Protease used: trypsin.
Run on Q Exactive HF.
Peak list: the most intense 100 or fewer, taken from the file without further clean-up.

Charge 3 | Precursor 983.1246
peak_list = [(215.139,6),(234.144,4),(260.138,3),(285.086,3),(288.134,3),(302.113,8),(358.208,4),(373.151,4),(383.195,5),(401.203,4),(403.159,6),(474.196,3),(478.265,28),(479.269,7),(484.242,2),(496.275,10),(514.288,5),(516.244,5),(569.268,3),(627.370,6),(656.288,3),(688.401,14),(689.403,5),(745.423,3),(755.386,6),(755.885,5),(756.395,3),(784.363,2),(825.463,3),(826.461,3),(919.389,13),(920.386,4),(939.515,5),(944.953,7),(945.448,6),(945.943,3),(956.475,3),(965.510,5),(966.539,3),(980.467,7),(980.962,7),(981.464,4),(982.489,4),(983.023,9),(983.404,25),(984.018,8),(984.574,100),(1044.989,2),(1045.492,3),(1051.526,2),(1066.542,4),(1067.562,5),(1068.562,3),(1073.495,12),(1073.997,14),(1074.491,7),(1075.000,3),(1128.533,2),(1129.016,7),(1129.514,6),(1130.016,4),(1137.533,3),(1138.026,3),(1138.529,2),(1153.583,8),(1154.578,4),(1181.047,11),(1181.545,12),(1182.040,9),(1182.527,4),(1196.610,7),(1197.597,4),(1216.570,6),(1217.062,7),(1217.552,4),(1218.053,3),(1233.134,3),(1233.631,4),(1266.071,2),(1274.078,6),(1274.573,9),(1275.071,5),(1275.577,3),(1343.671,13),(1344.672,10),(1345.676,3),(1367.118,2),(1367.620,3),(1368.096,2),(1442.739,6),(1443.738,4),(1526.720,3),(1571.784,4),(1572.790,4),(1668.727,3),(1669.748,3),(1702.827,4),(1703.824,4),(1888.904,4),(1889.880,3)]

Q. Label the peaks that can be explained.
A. {"478.265": "y_4", "1073.997": "y_19(2+) isotope", "688.401": "y_6", "1343.671": "y_11", "1073.495": "y_19(2+)", "1181.545": "y_21(2+) isotope", "1181.047": "y_21(2+)", "1344.672": "y_11 isotope", "1182.040": "y_21(2+) 2nd isotope", "1274.573": "y_23(2+) isotope", "302.113": "WD internal", "980.962": "y_17(2+) isotope", "944.953": "y_16(2+)", "1196.610": "y_10", "1074.491": "y_19(2+) 2nd isotope", "980.467": "y_17(2+)", "1217.062": "y_22(2+) isotope", "479.269": "y_4 isotope", "1129.016": "y_20-17(2+)", "1274.078": "y_23(2+)", "1442.739": "y_12", "1129.514": "y_20-17(2+) isotope", "1216.570": "y_22(2+)", "215.139": "b_2", "403.159": "TWD internal", "945.448": "y_16(2+) isotope", "1275.071": "y_23(2+) 2nd isotope", "939.515": "y_8", "516.244": "b_4", "1067.562": "y_9", "689.403": "y_6 isotope", "1443.738": "y_12 isotope", "234.144": "y_2", "1130.016": "y_20-17(2+) 2nd isotope", "981.464": "y_17(2+) 2nd isotope", "1571.784": "y_13", "1572.790": "y_13 isotope", "1888.904": "y_16", "1702.827": "y_14", "373.151": "WDA internal", "1703.824": "y_14 isotope", "945.943": "y_16(2+) 2nd isotope", "1275.577": "y_23(2+) 3rd isotope", "1367.620": "y_24(2+) isotope", "569.268": "b_5-18", "1045.492": "y_18(2+) isotope", "1137.533": "y_20(2+)", "1345.676": "y_11 2nd isotope", "288.134": "TW internal", "1138.026": "y_20(2+) isotope", "825.463": "y_7", "1075.000": "y_19(2+) 3rd isotope", "826.461": "y_7 isotope", "474.196": "TWDA internal", "1068.562": "y_9 isotope", "260.138": "TW-28 internal", "1138.529": "y_20(2+) 2nd isotope", "1367.118": "y_24(2+)", "1044.989": "y_18(2+)", "1128.533": "y_20-18(2+)", "784.363": "b_7-18"}

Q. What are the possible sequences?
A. {"LTWDASQGEAGEMEVFEQNHPIPFSK": 0.99}

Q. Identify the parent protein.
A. 97 kDa heat shock protein (A0A7M7H8Q3), residues 407 to 432; the same sequence is also encoded elsewhere (other genes: 1).

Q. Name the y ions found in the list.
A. y2, y4, y6, y7, y8, y9, y10, y11, y12, y13, y14, y16, y17, y18, y19, y20, y21, y22, y23 and y24.

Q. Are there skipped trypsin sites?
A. It has none.

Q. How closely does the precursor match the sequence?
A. The theoretical m/z is 983.1238, which gives an error of +0.9 ppm.